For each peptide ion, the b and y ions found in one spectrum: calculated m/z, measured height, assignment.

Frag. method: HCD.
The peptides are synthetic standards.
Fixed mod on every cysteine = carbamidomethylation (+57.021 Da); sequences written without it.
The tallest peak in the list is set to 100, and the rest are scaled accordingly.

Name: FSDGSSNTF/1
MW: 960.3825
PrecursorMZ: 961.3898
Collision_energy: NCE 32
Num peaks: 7
235.108 77 b(2)
267.134 90 y(2)
350.135 64 b(3)
407.156 100 b(4)
494.188 94 b(5)
695.263 51 b(7)
796.311 64 b(8)

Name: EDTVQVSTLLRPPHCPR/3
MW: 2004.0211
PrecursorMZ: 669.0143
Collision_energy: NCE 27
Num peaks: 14
175.119 2 y(1)
245.077 7 b(2)
346.124 10 b(3)
445.193 4 b(4)
460.238 4 y(7)++
516.780 6 y(8)++
573.322 3 y(9)++
623.846 15 y(10)++
667.362 83 y(11)++
716.896 74 y(12)++
763.367 4 y(6)
780.925 100 y(13)++
830.459 15 y(14)++
880.983 18 y(15)++

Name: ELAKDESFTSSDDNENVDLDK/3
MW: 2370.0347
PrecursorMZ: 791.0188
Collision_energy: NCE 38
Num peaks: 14
147.113 80 y(1)
243.134 25 b(2)
262.140 93 y(2)
375.224 48 y(3)
490.251 100 y(4)
531.241 7 y(9)++
557.293 12 b(5)
686.336 18 b(6)
703.362 27 y(6)
773.368 25 b(7)
832.405 24 y(7)
946.448 17 y(8)
1061.475 12 y(9)
1263.534 12 y(11)

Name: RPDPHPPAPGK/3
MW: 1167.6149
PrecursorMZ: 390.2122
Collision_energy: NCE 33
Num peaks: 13
147.113 16 y(1)
204.134 10 y(2)
283.668 24 y(6)++
301.187 56 y(3)
302.154 7 b(5)++
352.198 6 y(7)++
369.188 100 b(3)
372.224 7 y(4)
434.725 7 b(8)++
466.241 11 b(4)
469.277 22 y(5)
566.330 82 y(6)
603.300 32 b(5)

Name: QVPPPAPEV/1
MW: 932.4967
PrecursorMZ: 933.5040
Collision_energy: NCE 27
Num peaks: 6
344.182 3 y(3)
422.240 1 b(4)
512.271 3 y(5)
590.330 2 b(6)
609.324 7 y(6)
706.377 100 y(7)

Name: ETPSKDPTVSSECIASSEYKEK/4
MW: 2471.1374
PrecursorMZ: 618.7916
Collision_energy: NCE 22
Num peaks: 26
147.113 1 y(1)
231.098 17 b(2)
276.155 1 y(2)
471.232 3 y(8)++
477.554 2 y(12)+++
478.240 2 b(9)++
506.564 12 y(13)+++
527.774 1 y(9)++
539.587 8 y(14)+++
605.621 3 y(16)+++
607.790 6 y(10)++
672.311 8 y(11)++
686.661 1 y(18)+++
715.672 5 y(19)+++
715.827 18 y(12)++
748.023 100 y(20)+++
755.357 1 b(7)
759.343 74 y(13)++
776.018 1 b(21)+++
808.877 29 y(14)++
856.405 1 b(8)
859.401 2 y(15)++
870.420 2 y(7)
907.927 2 y(16)++
941.457 2 y(8)
965.441 2 y(17)++

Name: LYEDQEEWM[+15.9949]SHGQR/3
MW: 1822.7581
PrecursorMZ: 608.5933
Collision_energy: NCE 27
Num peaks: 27
175.119 2 y(1)
277.155 25 b(2)
292.649 1 y(5)++
303.178 1 y(2)
360.199 7 y(3)
366.166 2 y(6)++
406.197 4 b(3)
459.206 5 y(7)++
497.258 3 y(4)
521.224 2 b(4)
523.727 5 y(8)++
584.290 7 y(5)
588.249 9 y(9)++
649.283 1 b(5)
652.278 11 y(10)++
709.791 35 y(11)++
731.325 4 y(6)
732.790 1 b(11)++
761.301 1 b(12)++
774.313 100 y(12)++
778.325 1 b(6)
855.844 33 y(13)++
907.368 1 b(7)
917.405 4 y(7)
1046.447 2 y(8)
1175.490 1 y(9)
1303.548 1 y(10)

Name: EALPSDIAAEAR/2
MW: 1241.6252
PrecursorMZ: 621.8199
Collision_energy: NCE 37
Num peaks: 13
175.119 10 y(1)
201.087 43 b(2)
246.156 20 y(2)
314.171 1 b(3)
375.199 3 y(3)
446.236 10 y(4)
465.238 11 y(9)++
517.273 30 y(5)
630.357 34 y(6)
745.384 24 y(7)
832.416 47 y(8)
929.469 100 y(9)
1042.553 3 y(10)